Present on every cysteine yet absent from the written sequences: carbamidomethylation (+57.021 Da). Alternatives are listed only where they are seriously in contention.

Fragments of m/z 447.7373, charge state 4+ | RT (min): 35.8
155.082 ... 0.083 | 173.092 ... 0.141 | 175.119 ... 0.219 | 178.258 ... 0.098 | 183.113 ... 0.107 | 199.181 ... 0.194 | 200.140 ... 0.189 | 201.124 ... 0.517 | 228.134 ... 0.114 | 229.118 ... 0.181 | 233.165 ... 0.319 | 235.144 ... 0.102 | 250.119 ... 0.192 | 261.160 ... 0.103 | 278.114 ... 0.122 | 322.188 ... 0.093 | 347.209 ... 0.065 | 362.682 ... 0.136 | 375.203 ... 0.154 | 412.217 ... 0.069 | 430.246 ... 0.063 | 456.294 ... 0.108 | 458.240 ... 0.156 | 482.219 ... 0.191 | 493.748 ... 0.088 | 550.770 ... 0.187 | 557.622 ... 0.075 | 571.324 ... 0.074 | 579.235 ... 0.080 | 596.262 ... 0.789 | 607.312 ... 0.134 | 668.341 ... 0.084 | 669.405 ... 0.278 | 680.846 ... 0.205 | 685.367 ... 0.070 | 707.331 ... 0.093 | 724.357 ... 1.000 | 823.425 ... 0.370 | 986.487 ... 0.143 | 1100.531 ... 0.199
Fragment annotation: 175.119 [y(1) +R], 322.188 [y(2) +F], 482.219 [y(3) +C], 596.262 [y(4) +N], 724.357 [y(5) +K], 362.682 [y(5)(2+)], 823.425 [y(6) +V], 412.217 [y(6)(2+)], 986.487 [y(7) +Y], 493.748 [y(7)(2+)], 1100.531 [y(8) +N], 550.770 [y(8)(2+)], 607.312 [y(9)(2+) +I], 680.846 [y(10)(2+) +F], 229.118 [b(2) +VE], 579.235 [y(4)-17], 707.331 [y(5)-17], 201.124 [a(2)], 200.140 [internal AK], 228.134 [internal IN], 233.165 [internal FI-28], 250.119 [internal NY-28], 261.160 [internal FI], 278.114 [internal NY], 347.209 [internal AKF], 375.203 [internal FIN]
Top candidate: VEAKFINYVKNCFR
Confidence in the match: 99%
Other contenders: none in contention
Theoretical neutral mass: 1786.9189 Da | Bond coverage: 11 of 13 | Protein's organism: Homo sapiens | Residues the ladder does not order: V1-E2, A3-K4

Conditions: Sample from Homo sapiens. The proteins were cleaved with trypsin. Which instrument and fragmentation? Orbitrap Fusion Lumos and HCD.